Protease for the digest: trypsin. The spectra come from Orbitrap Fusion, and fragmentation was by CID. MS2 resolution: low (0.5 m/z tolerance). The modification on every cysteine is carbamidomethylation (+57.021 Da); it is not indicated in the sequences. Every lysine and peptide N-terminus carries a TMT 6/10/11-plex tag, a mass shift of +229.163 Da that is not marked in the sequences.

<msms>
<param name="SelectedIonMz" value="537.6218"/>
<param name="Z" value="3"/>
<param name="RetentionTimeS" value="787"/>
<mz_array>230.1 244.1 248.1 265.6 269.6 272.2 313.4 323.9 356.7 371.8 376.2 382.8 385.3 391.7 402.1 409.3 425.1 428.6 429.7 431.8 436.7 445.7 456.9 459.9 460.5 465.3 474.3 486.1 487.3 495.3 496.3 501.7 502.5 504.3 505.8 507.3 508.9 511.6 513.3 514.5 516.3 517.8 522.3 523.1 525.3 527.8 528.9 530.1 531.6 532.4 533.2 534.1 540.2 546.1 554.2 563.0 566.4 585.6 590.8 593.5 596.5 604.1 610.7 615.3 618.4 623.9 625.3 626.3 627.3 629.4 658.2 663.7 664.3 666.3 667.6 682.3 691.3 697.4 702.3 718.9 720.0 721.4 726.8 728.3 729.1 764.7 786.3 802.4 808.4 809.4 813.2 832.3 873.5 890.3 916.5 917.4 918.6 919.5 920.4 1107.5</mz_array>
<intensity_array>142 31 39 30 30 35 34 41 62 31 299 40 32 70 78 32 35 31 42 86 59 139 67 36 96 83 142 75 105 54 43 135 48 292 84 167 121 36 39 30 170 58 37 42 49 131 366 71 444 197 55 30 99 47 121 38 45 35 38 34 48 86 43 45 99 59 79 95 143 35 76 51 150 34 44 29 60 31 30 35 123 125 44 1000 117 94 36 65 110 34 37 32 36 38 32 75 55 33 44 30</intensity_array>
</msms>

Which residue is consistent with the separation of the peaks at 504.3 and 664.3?
The residue matching the gap of 160.0 is cysteine (C) with carbamidomethylation, residue mass 160.0.

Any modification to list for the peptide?
None.

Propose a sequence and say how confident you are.
RGSLCSGCQK (almost certain, 99%)

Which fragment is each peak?
ion	m/z
y1	376.2
b6^2	445.7
b7-H2O^2	465.3
b7^2	474.3
y2-NH3	487.3
y2	504.3
precursor-H2O^3	531.6
b8^2	554.2
b9^2	618.4
b4-NH3	626.3
y3	664.3
y4	721.4
y5	808.4
y5 iso1	809.4
b8	1107.5

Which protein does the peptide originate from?
Paxillin (PXN, P49023), residues 531 to 540.

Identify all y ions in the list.
y1, y2, y3, y4 and y5.

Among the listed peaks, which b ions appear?
b6, b7, b8 and b9.

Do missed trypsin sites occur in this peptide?
missed=1; after R1.